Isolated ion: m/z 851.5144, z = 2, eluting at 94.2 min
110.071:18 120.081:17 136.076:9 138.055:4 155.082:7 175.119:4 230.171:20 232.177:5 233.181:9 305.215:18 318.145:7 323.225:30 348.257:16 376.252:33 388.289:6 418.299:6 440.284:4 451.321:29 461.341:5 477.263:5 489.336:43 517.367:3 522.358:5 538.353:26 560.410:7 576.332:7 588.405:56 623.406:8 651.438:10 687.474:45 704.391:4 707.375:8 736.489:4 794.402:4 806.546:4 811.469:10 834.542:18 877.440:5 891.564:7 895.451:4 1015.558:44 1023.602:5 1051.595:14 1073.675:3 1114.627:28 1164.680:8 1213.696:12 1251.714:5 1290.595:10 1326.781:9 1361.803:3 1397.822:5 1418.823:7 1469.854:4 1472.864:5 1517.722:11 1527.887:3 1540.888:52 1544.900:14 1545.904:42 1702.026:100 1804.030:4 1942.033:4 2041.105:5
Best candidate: [TMTpro]-ALVVFGC[Carbamidomethyl]ISK[TMTpro] (0.99)
Modified residues: a TMTpro tag on the N-terminus, carbamidomethylation on C7 and a TMTpro tag on K10 | Formula: C66[13C]14H134N14[15N]4O19S | Mass error: -0.1 ppm | Bond coverage: 9 of 9 | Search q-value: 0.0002 | From protein: Neurofibromin (Nf1, P97526) | Location: 2229-2238 | Order not fixed by the main ion series: none
Peak labels: {"1702.026": "p", "588.405": "b3", "687.474": "b4", "1015.558": "y6", "489.336": "b2", "376.252": "b1", "451.321": "y1", "1114.627": "y7", "538.353": "y2", "305.215": "intact tag", "834.542": "b5", "120.081": "immonium F", "348.257": "a1", "1051.595": "b7", "1213.696": "y8", "651.438": "y3", "811.469": "y4", "1326.781": "y9", "1164.680": "b8", "891.564": "b6", "560.410": "a3", "1251.714": "b9", "1023.602": "a7", "461.341": "a2", "806.546": "a5"}

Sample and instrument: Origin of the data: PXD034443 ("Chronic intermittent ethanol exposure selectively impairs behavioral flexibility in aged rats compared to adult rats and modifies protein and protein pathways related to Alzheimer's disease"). This one is from Rattus norvegicus. Recorded for this sample: material: hippocampus; time: young adult (8 weeks old at start); tmt mix: ethanol gavage and water gavage rats; fraction: 2. Enzyme: trypsin. The data come from Q Exactive HF.